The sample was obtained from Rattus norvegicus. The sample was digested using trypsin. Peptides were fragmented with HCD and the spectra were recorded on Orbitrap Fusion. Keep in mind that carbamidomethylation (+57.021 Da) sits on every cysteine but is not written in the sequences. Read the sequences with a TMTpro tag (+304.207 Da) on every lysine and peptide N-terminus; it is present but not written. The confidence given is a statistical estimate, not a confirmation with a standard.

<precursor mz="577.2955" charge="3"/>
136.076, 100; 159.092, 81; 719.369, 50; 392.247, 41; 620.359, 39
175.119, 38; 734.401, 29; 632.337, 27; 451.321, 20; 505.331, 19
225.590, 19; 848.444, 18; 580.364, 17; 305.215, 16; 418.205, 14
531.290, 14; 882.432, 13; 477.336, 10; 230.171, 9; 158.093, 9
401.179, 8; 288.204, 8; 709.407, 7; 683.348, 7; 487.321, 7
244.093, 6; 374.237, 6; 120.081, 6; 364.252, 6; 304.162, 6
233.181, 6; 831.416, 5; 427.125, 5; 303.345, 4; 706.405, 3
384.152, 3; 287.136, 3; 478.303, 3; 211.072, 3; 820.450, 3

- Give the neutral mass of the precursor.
  The m/z less the proton mass (1.00728), all multiplied by 3, is 1728.865 Da.

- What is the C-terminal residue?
  That is arginine (R).

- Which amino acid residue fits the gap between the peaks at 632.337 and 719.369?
  Gap 87.032: serine (S), residue mass 87.032.

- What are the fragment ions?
  y1+ +R	175.119
y2+ +E	304.162
y3+ +N	418.205
y4+ +L	531.290
y5+ +T	632.337
y6+ +S	719.369
y7+ +Y	882.432
b1+ +S	392.247
b2+ +L	505.331
b3+ +D	620.359
b4+ +N	734.401
b5+ +N	848.444
y1-NH3+	158.093
y2-NH3+	287.136
y3-NH3+	401.179
b2-H2O+	487.321
b5-NH3+	831.416
a1+	364.252
a2+	477.336
a4+	706.405
a5+	820.450
int. NE	244.093
immonium Y	136.076
cleaved tag	305.215

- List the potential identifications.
  SLDNNYSTLNER
Chance of being right: 0.99

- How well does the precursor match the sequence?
  Computed m/z 577.2941, giving +2.5 ppm error.

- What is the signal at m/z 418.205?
  It is y3+ at m/z 418.205: the last 3 residues (NER), charge 1+.

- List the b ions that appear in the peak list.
  b1, b2, b3, b4 and b5.

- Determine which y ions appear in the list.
  y1, y2, y3, y4, y5, y6 and y7.